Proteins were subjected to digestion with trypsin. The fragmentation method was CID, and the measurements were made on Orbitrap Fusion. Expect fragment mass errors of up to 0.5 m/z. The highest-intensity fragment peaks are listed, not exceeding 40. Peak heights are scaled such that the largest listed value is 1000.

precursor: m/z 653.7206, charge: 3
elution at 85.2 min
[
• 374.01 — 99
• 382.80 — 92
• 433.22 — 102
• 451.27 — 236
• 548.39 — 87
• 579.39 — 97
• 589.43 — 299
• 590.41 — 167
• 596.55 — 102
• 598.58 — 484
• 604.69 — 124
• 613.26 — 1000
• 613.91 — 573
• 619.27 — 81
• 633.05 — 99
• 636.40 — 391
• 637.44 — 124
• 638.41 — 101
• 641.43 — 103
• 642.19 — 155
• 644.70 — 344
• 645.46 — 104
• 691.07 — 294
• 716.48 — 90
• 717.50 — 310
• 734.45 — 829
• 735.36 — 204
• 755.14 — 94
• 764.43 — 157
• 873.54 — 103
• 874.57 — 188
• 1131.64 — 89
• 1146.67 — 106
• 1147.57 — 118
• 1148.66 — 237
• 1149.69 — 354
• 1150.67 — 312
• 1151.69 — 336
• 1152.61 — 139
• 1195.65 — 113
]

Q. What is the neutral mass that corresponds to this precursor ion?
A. Neutral mass: 1958.140 Da; formula: (m/z − 1.00728) × 3.

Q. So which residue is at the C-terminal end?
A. Lysine (K)

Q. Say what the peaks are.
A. 451.27 [y1+ +K(tmtpro)], 579.39 [y2+ +Q], 636.40 [y3+ +G], 764.43 [y4+ +Q], 382.80 [y4++], 613.26 [y9++], 734.45 [b4+], 1195.65 [b9+], 598.58 [b9++], 691.07 [b11++ +QG], 755.14 [b12++ +Q], 433.22 [y1-H2O+], 619.27 [y3-NH3+], 716.48 [b4-H2O+], 589.43 [b9-H2O++], 637.44 [y3+ isotope], 735.36 [b4+ isotope]

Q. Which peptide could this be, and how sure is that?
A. (tmtpro)-VQTTPPPAVQGQK(tmtpro) (prob. 99%)